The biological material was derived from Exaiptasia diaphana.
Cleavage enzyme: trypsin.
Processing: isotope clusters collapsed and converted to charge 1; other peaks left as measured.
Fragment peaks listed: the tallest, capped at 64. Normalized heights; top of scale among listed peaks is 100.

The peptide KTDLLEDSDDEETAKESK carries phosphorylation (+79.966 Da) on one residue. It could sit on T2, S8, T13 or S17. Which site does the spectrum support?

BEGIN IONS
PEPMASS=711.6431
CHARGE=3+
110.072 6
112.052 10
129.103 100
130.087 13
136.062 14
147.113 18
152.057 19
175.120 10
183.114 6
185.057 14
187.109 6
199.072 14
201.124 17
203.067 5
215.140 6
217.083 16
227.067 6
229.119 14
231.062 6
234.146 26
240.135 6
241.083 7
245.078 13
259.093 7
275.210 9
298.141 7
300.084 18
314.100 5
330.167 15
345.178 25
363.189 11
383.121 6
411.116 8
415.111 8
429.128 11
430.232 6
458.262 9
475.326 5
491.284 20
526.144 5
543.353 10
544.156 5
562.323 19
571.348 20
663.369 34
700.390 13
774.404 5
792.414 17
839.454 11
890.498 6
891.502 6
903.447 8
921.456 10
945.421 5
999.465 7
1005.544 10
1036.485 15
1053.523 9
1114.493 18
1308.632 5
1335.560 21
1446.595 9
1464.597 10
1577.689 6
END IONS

S8 is the site: KTDLLEDS[+79.9663]DDEETAKESK. The ion evidence from y6 at 663.369, y7 at 792.414 and y9 at 1036.485 matches a modified S8 and not a modification on T13. S8, not T2, is consistent with b4 at 458.262, b5 at 571.348 and b6 at 700.390. y2 at 234.146, y4 at 491.284 and y6 at 663.369 can be explained by S8 but not by S17.

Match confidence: near certain, 99%
Peak annotations: 129.103 is y1-18, 130.087 is y1-17, 147.113 is y1, 199.072 is internal TD-18, 201.124 is internal DL-28, 203.067 is internal DD-28, 217.083 is internal TD, 227.067 is internal ED-18, 229.119 is internal DL, 231.062 is internal DD, 234.146 is y2, 241.083 is internal EE-18, 245.078 is internal ED, 259.093 is internal EE, 330.167 is internal TDL, 345.178 is b3, 363.189 is y3, 430.232 is internal ETAK, 458.262 is b4, 491.284 is y4, 543.353 is a5, 562.323 is y5, 571.348 is b5, 663.369 is y6, 700.390 is b6, 774.404 is y7-18, 792.414 is y7, 903.447 is y8-18, 921.456 is y8, 999.465 is b9-98, 1036.485 is y9, 1114.493 is b10-98, 1335.560 is y12-98, 1464.597 is y13-98, 1577.689 is y14-98